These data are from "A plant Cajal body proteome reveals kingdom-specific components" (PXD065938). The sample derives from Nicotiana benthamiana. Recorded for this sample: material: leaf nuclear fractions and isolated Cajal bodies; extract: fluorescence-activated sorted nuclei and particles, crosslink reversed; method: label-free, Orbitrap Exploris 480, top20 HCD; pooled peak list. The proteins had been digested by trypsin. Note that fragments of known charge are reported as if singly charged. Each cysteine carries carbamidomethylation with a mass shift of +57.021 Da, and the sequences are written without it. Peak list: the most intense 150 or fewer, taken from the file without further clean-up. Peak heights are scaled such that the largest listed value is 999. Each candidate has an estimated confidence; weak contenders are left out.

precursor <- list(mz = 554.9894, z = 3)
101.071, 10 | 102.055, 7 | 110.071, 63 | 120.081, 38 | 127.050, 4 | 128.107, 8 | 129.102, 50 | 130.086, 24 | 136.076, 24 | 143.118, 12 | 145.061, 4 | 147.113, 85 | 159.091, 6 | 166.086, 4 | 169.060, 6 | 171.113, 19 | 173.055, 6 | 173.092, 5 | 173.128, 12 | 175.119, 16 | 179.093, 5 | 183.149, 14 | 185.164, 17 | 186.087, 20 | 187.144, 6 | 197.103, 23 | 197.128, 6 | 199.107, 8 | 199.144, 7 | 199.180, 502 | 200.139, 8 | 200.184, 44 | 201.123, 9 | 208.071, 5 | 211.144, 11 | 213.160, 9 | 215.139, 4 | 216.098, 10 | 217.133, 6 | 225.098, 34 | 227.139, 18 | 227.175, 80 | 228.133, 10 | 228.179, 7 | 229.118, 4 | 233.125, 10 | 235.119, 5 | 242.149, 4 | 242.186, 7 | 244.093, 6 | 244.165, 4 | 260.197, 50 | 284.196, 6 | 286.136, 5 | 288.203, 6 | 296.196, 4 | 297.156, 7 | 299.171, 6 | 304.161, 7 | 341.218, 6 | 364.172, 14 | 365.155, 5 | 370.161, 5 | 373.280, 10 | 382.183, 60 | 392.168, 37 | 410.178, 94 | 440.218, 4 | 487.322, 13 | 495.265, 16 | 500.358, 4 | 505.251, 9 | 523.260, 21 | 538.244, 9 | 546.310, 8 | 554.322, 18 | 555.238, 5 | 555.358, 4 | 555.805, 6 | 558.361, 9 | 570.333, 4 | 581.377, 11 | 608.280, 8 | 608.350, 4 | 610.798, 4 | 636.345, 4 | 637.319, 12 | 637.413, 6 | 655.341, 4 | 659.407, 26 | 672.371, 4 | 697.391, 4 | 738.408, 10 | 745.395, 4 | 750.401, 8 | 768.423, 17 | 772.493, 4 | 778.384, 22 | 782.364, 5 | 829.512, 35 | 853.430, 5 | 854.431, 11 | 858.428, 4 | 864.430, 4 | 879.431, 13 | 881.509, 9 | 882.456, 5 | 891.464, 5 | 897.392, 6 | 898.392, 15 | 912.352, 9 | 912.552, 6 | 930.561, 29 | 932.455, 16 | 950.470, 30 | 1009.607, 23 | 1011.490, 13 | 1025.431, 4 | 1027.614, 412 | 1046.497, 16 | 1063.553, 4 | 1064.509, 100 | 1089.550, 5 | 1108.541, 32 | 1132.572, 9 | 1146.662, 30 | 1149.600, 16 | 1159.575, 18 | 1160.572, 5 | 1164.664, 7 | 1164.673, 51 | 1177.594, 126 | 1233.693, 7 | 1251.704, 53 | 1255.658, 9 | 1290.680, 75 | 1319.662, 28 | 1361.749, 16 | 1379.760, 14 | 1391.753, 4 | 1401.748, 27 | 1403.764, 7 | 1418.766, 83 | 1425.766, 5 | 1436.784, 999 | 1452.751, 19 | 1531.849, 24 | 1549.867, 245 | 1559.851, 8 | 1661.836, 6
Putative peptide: LIGQSHPTGLTANLLK (confident, 99%)
PTMs: none
Formula: C74H127N21O22
Calculated mass: 1661.9465 Da
Precursor error: -0.1 ppm
Intensity explained: 74%
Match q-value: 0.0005
Measured neutral mass: 1661.946 Da
Residues whose order the peaks leave open: none
Peaks accounted for: 147.113 y1; 260.197 y2; 373.280 y3; 187.144 y3^2; 487.322 y4; 244.165 y4^2; 558.361 y5; 659.407 y6; 772.493 y7; 829.512 y8; 930.561 y9; 1027.614 y10; 1164.673 y11; 1251.704 y12; 1379.760 y13; 1436.784 y14; 1549.867 y15; 227.175 b2; 284.196 b3; 636.345 b6; 891.464 b9; 1290.680 b13; 1403.764 b14; 129.102 y1-18; 130.086 y1-17; 242.186 y2-18; 912.552 y9-18; 1009.607 y10-18; 1146.662 y11-18; 1233.693 y12-18; 1361.749 y13-18; 1418.766 y14-18; 1531.849 y15-18; 199.180 a2; 608.350 a6; 143.118 IG-28 internal; 171.113 IG internal; 173.092 TA internal; 186.087 GQ internal; 197.103 SH-28 internal; 197.128 LT-18 internal; 199.107 PT internal; 200.139 NL-28 internal; 215.139 LT internal; 216.098 QS internal; 225.098 SH internal; 228.133 NL internal; 235.119 HP internal; 299.171 IGQ internal; 341.218 NLL internal; 410.178 GQSH internal; 101.071 imm. Q; 110.071 imm. H; 200.184 a2 isotope; 228.179 b2 isotope